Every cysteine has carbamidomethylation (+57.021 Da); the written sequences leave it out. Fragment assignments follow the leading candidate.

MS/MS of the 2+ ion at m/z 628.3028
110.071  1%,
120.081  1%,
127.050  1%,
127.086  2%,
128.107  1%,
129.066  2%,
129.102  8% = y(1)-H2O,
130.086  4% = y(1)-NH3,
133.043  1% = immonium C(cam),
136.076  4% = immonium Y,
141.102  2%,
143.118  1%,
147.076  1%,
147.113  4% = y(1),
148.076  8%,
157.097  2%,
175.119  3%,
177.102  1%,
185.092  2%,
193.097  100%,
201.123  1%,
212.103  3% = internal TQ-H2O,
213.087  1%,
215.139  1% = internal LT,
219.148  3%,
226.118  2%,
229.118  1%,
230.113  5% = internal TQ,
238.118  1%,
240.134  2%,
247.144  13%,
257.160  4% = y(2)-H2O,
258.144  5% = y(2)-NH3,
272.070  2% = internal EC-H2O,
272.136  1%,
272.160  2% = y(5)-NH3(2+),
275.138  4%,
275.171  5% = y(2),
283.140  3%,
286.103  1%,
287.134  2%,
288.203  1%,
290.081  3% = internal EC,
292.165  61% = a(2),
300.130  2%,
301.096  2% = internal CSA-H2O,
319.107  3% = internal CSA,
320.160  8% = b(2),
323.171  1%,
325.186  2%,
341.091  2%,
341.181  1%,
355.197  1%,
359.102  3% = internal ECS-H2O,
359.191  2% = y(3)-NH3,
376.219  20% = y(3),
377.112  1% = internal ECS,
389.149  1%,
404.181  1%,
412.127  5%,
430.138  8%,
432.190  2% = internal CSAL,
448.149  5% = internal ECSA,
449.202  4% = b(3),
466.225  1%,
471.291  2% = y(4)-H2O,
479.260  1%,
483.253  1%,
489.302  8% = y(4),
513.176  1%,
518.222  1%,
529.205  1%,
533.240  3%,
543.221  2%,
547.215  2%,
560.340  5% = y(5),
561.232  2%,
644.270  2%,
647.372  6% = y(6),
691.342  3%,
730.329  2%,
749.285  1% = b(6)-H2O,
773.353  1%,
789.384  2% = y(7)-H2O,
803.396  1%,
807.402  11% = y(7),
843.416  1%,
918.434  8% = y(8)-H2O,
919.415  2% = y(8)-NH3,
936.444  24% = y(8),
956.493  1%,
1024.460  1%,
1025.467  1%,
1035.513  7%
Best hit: [Carbamyl]-YLECSALTQK
How sure: weak, 50%
Next best: [Carbamyl]-YIECSALTQK (weak, 50%)
I/L variants: identical fragment masses.
Precursor neutral mass: 1254.591 Da

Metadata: Source organism: Homo sapiens. Recorded for this sample: clinical group: histologically normal; time: adult; material: B cells; extract: SDS-PAGE gel protein fractionation; method: gel fractionation, LTQ Orbitrap Elite; fraction: 20. Acquired with HCD fragmentation.